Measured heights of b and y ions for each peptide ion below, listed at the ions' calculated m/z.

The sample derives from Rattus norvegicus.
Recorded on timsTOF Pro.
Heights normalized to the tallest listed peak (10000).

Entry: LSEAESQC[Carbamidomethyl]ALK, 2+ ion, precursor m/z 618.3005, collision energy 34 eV
(835.40, 10000) y7
(619.32, 8101) y5
(1035.48, 6445) y9
(1122.51, 6113) y10
(201.12, 5869) b2
(530.25, 5122) b5
(260.20, 5039) y2
(331.23, 4463) y3
(906.43, 4380) y8
(491.26, 3223) y4
(706.36, 992) y6

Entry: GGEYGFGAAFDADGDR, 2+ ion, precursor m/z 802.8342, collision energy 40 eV
(244.09, 10000) b3
(407.16, 6880) b4
(866.36, 6162) y8
(994.42, 5918) y10
(648.26, 5679) y6
(739.30, 5278) b8
(668.27, 5039) b7
(347.17, 4880) y3
(810.34, 4880) b9
(533.23, 4319) y5
(611.25, 3679) b6
(1361.58, 3679) y13
(937.40, 3601) y9
(1143.47, 3521) b12
(464.18, 3440) b5
(1141.49, 3440) y11
(1198.51, 3201) y12
(795.33, 1760) y7

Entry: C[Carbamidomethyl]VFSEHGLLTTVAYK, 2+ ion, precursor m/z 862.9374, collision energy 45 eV
(381.21, 10000) y3
(623.25, 6685) b5
(260.11, 5879) b2
(760.31, 3887) b6
(407.17, 3745) b3
(817.33, 3413) b7
(1043.50, 2986) b9
(494.21, 2891) b4
(930.41, 2795) b8
(682.38, 2749) y6
(480.28, 2703) y4
(1144.55, 2559) b10
(1102.63, 2228) y10
(965.57, 2133) y9
(310.18, 2085) y2
(581.33, 1991) y5
(908.55, 1375) y8
(1415.70, 1327) b13
(1245.59, 1279) b11
(795.46, 1232) y7
(1318.70, 1090) y12
(1344.66, 1090) b12

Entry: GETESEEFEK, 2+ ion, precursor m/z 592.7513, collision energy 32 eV
(768.34, 10000) y6
(423.22, 5786) y3
(998.43, 5063) y8
(897.38, 4082) y7
(552.27, 3359) y4
(681.31, 2893) y5
(417.16, 2559) b4
(288.12, 2222) b3
(276.16, 2041) y2
(762.28, 1628) b7
(504.19, 1240) b5
(909.35, 1008) b8
(1038.39, 594) b9

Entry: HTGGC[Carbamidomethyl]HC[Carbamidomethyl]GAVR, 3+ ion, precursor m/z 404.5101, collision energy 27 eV
(562.28, 10000) y5
(350.17, 4216) y6 2+
(402.25, 3960) y4
(699.34, 2649) y6
(325.63, 2450) b6 2+
(430.19, 2279) y7 2+
(345.22, 2251) y3
(537.73, 2251) y10 2+
(487.21, 2108) y9 2+
(458.70, 2023) y8 2+
(916.39, 1937) y8
(650.25, 1709) b6
(239.11, 1538) b2
(513.19, 1254) b5
(353.16, 1140) b4
(859.37, 854) y7

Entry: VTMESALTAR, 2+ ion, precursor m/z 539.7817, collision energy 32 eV
(747.40, 10000) y7
(878.44, 9277) y8
(618.36, 8550) y6
(833.41, 4492) b8
(347.20, 4204) y3
(979.49, 3479) y9
(531.32, 3333) y5
(619.28, 3333) b6
(460.29, 3188) y4

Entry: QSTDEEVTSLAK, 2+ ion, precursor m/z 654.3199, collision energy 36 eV
(519.31, 10000) y5
(432.17, 9912) b4
(618.38, 8940) y6
(690.26, 8672) b6
(216.10, 8052) b2
(317.15, 6904) b3
(747.42, 5308) y7
(1092.54, 4160) y10
(876.47, 3982) y8
(991.49, 3982) y9
(418.27, 3806) y4
(1179.57, 3716) y11
(331.23, 3274) y3

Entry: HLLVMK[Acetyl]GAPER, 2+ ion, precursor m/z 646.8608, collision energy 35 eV
(830.42, 10000) y7
(1042.57, 9272) y9
(401.21, 8491) y3
(529.27, 7373) y5
(251.15, 7207) b2
(463.30, 6313) b4
(929.49, 5361) y8
(364.23, 3911) b3
(472.25, 3799) y4
(594.34, 3240) b5
(764.45, 3240) b6
(1155.66, 3184) y10
(821.47, 2737) b7
(892.51, 2737) b8
(699.38, 2515) y6
(989.56, 1453) b9

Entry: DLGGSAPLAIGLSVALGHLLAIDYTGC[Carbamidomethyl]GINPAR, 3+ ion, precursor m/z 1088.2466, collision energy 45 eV
(1108.52, 10000) y10
(343.16, 7798) b4
(1241.17, 7402) y24 2+
(627.36, 6934) y6
(343.21, 6133) y3
(914.46, 5132) y17 2+
(286.14, 4666) b3
(787.39, 4666) y7
(501.23, 4399) b6
(711.37, 4199) b8
(1156.11, 4199) y22 2+
(1184.63, 4199) y23 2+
(844.41, 3933) y8
(668.82, 3867) y12 2+
(964.05, 3799) b21 2+
(598.28, 3733) b7
(430.19, 3533) b5
(928.54, 3467) b20 2+
(1099.57, 3467) y21 2+
(1276.69, 3401) y25 2+
(1381.75, 3333) y27 2+
(1520.75, 3267) y14
(1006.52, 3066) y19 2+
(1223.55, 2666) y11
(945.46, 2600) y9
(1417.27, 2333) y28 2+
(971.00, 2067) y18 2+
(895.49, 1533) b10
(782.40, 667) b9
(1517.81, 600) y31 2+

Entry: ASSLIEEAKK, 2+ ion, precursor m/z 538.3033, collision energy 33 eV
(717.41, 10000) y6
(604.33, 6123) y5
(801.40, 4019) b8
(246.11, 3738) b3
(1004.56, 2944) y9
(359.19, 2852) b4
(475.29, 2756) y4
(830.50, 2617) y7
(275.21, 514) y2
(917.53, 421) y8